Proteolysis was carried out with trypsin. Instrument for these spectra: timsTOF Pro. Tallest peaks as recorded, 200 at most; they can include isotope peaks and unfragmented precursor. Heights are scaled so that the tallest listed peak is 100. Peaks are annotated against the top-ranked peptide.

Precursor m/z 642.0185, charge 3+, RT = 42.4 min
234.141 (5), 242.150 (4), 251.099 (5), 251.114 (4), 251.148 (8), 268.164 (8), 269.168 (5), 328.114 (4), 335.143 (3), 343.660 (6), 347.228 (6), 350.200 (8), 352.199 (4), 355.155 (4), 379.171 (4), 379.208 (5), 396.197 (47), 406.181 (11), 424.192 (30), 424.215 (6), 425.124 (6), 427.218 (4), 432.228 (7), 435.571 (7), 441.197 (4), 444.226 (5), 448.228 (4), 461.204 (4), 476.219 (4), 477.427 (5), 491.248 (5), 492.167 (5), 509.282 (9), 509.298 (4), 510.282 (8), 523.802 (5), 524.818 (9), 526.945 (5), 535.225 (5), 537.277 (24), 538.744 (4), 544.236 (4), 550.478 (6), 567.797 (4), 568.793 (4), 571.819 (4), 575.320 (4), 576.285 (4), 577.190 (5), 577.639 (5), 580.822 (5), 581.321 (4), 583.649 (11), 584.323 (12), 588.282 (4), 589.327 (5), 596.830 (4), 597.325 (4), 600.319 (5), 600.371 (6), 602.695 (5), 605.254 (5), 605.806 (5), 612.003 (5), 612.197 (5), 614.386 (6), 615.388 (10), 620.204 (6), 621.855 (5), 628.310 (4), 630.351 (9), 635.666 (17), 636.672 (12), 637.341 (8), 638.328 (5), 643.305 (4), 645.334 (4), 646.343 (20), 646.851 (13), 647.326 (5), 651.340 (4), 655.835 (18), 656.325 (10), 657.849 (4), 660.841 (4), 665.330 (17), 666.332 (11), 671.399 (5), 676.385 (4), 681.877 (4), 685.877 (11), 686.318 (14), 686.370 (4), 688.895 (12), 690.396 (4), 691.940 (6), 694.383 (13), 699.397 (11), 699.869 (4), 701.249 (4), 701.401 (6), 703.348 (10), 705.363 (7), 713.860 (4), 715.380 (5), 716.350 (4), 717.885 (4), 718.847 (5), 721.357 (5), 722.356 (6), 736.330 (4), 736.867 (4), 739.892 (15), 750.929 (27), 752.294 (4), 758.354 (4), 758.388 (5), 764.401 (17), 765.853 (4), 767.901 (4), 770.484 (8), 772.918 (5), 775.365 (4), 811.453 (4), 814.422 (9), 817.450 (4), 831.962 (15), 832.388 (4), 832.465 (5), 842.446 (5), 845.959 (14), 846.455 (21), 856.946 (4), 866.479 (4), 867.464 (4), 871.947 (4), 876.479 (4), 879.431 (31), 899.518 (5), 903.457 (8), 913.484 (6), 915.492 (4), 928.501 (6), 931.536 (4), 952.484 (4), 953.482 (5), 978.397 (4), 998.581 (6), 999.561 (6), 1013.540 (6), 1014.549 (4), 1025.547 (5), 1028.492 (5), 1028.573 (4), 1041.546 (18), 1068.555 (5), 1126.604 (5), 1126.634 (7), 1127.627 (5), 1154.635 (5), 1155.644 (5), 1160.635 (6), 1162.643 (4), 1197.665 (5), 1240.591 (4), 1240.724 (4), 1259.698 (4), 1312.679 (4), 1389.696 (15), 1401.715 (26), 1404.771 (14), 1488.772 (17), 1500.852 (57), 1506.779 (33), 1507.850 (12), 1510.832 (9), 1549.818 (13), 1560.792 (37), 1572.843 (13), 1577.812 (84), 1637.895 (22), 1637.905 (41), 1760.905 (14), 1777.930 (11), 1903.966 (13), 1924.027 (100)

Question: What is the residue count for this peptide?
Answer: 17 residues in total.

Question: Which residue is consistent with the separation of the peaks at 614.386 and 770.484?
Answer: Spacing 156.098 -> arginine (R), residue mass 156.101.

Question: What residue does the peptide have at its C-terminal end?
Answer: Lysine, written K.

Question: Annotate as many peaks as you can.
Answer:
ion	m/z
y2 +SK	234.141
y3 +I	347.228
y6 +PVA	614.386
y7 +R	770.484
y10 +DFQ	1160.635
y10++	580.822
y11 +V	1259.698
y11++	630.351
y12++ +Q	694.383
y13 +I	1500.852
y13++	750.929
y14 +H	1637.905
y15+++ +Q	589.327
b4	424.192
b5 +I	537.277
b6 +Q	665.330
b7 +V	764.401
b8 +D	879.431
b11++ +FQR	655.835
b13 +PV	1506.779
b14 +A	1577.812
b15++ +I	845.959
b16 +S	1777.930
y9-NH3	1028.573
y10-H2O++	571.819
y12-NH3++	685.877
b4-H2O	406.181
b6-H2O	647.326
b12-H2O	1389.696
b13-H2O	1488.772
b14-NH3	1560.792
b16-NH3	1760.905
a4	396.197
a5	509.282
a6	637.341
a14	1549.818
p	1924.027
int(IQ)	242.150
int(HI)	251.148
int(PVA)	268.164
int(QHI)	379.208
y10++ isotope	581.321
b6 isotope	666.332
b15++ isotope	846.455

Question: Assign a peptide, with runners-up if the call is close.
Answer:
- TGQHIQVDFQRPVAISK, probability 0.99